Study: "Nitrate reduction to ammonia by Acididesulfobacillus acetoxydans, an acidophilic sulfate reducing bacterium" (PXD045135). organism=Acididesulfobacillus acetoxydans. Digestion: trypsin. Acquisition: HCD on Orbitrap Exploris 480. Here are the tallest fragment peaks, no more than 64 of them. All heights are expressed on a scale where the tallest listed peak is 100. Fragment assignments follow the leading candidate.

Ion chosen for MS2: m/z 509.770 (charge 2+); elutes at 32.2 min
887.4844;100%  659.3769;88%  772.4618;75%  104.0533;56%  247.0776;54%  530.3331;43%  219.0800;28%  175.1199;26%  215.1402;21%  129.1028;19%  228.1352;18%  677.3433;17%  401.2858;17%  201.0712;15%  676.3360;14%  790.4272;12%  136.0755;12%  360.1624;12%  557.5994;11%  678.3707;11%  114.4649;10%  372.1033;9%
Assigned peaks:
175.1199: y1 +R
401.2858: y3 +IL
530.3331: y4 +E
659.3769: y5 +E
772.4618: y6 +I
887.4844: y7 +D
247.0776: b2 +MD
360.1624: b3 +I
219.0800: a2
104.0533: imm(M)
Putative IDs:
#1 MDIEEILR - very strong, 99%
Molecular formula: C43H75N11O15S
Intensity explained: 75%
Bonds covered: 6 of 7
Protein: Cobalamin B12-binding domain protein (DEACI_0850, A0A8S0W202)
Position in protein: 30-37
Protein's organism: Acididesulfobacillus acetoxydans
Precursor neutral mass: 1017.525 Da
Order not fixed by the main ion series: none